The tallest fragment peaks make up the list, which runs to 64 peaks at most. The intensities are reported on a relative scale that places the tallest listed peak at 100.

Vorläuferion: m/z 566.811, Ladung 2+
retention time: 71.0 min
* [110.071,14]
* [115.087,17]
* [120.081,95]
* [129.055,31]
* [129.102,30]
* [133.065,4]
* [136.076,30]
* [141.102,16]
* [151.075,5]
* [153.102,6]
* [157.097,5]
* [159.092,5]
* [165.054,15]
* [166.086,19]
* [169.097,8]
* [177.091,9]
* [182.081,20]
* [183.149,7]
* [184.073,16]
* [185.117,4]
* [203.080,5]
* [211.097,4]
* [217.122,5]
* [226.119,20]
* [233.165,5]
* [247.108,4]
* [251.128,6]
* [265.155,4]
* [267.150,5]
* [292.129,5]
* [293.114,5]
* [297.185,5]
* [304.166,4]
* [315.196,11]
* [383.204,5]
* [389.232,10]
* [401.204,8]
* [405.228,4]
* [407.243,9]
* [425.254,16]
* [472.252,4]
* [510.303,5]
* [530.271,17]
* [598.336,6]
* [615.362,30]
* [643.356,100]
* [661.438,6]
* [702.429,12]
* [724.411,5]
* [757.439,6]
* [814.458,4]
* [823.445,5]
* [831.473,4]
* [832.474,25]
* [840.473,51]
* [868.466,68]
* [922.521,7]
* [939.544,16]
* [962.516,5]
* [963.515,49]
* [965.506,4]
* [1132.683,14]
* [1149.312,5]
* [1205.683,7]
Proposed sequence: RPEFLPQVF
ID confidence: 99%
Close rivals: none
Theoretical neutral mass: 1131.6077 Da
Explained intensity: 41%
Bonds covered: 5 of 8
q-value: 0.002
Protein's organism: Homo sapiens
Stretches of unproven order: R1-E3, P6-Q7
Ion assignments: {"y1": 166.086, "y2": 265.155, "b3": 383.204, "b4": 530.271, "b5": 643.356, "b7": 868.466, "y4-18": 472.252, "a5": 615.362, "a7": 840.473, "immonium F": 120.081}

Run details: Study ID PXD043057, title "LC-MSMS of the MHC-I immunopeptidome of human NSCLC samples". Source species: Homo sapiens. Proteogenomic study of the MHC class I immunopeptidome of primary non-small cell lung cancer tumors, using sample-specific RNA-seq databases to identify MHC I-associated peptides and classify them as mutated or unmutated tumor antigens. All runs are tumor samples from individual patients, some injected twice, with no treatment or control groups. Sample details: material: lung tumor tissue; clinical group: non-small cell lung carcinoma; extract: MHC class I immunoprecipitation (W6/32), eluted peptides. No protease step here; the peptides were measured undigested. For these measurements the instrument was orbitrap.